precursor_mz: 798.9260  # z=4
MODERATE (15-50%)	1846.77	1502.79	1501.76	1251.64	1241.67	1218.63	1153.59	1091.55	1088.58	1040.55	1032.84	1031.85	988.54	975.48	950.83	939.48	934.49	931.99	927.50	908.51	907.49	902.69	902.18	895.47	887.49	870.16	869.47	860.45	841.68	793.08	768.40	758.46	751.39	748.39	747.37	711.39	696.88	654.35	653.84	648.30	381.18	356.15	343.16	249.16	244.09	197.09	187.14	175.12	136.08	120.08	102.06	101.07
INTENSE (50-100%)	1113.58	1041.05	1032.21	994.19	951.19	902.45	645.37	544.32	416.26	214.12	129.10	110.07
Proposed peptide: VNEMLARLPGFVNLHPYQPEELTQGALR
Confidence: 99%
Formula: C143H226N40O41S
Calculated mass: 3191.6550 Da
Share of listed intensity explained: 45%
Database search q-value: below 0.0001
From protein: Probable glycine dehydrogenase (decarboxylating) subunit 2 (gcvPB, A0A8S0X104)
Location: 87-114
Measured neutral mass: 3191.675 Da
What each peak is:
y1 175.12
y4 416.26
y5 544.32
y6 645.37
y7 758.46
y8 887.49
y10 1113.58
y11 1241.67
y13 1501.76
y13^2 751.39
y23^3 869.47
y25^3 950.83
y27^3 1031.85
b2 214.12
b3 343.16
b8 927.50
b18^2 1040.55
b20^2 1153.59
b2-NH3 197.09
internal PEE 356.15
imm. Q 101.07
imm. E 102.06
imm. H 110.07
imm. F 120.08
imm. Y 136.08
b18^2 M+1 1041.05

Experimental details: Sample: Acididesulfobacillus acetoxydans. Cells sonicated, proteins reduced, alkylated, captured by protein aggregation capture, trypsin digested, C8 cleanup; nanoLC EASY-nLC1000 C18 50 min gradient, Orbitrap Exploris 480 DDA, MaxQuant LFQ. Sample details: strain: DSM 29876; material: cells; medium: anoxic basal medium with glycerol and yeast extract; time: mid-exponential phase; treatment: nitrate as electron acceptor (20 mM nitrate). Proteins were cut into peptides with trypsin. The instrument in this experiment was Orbitrap Exploris 480; ions were fragmented by HCD.